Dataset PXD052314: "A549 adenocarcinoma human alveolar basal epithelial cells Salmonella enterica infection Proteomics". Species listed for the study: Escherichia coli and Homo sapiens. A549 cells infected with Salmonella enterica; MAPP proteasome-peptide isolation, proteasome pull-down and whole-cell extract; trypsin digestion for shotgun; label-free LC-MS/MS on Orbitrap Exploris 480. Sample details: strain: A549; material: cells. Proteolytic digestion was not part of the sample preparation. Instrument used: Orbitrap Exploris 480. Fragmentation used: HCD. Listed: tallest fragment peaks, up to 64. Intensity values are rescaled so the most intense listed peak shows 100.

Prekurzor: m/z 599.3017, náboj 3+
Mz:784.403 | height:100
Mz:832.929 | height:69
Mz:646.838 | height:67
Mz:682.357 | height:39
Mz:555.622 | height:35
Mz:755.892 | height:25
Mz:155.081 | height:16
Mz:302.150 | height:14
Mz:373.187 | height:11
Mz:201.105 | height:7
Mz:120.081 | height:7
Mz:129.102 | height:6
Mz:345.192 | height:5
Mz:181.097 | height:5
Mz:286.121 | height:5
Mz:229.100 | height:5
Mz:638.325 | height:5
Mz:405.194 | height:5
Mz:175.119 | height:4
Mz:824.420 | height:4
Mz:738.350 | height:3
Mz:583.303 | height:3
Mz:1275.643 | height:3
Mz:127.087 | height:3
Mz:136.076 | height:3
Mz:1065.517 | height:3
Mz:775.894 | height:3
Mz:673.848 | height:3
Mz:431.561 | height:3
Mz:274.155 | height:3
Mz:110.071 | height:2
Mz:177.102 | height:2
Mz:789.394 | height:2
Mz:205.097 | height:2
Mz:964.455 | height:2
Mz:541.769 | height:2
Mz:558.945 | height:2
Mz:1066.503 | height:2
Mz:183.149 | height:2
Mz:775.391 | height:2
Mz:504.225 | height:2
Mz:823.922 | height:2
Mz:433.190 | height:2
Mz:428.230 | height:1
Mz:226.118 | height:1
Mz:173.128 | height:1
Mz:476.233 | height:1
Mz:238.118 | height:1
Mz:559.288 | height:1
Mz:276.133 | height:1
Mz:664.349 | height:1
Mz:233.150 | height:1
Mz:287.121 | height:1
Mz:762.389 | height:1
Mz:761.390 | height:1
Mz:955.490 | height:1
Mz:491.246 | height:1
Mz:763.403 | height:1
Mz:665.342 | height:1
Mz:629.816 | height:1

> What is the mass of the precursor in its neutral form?
(m/z − 1.00728) × 3 = 1794.883 Da.

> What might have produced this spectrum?
MPGFAPLTSRGSQQYR
Probability correct: 99%

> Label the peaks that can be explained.
F immonium at 120.081; internal PG-CO at 127.087; Y immonium at 136.076; internal PG at 155.081; y1+ at 175.119; internal GF-CO at 177.102; a2+ at 201.105; internal GF at 205.097; b2+ at 229.100; internal GFA at 276.133; b3+ at 286.121; internal PGF at 302.150; internal PGFA at 373.187; a4+ at 405.194; b4+ at 433.190; a5+ at 476.233; y8++ at 491.246; b5+ at 504.225; y9++ at 541.769; y15+++ at 555.622; y11-NH3++ at 638.325; y11++ at 646.838; y12-NH3++ at 673.848; y12++ at 682.357; y6+ at 738.350; y13++ at 755.892; y14-H2O++ at 775.391; y14-NH3++ at 775.894; y14++ at 784.403; y15-H2O++ at 823.922; y15-NH3++ at 824.420; y15++ at 832.929; y8-NH3+ at 964.455; y11-NH3+ at 1275.643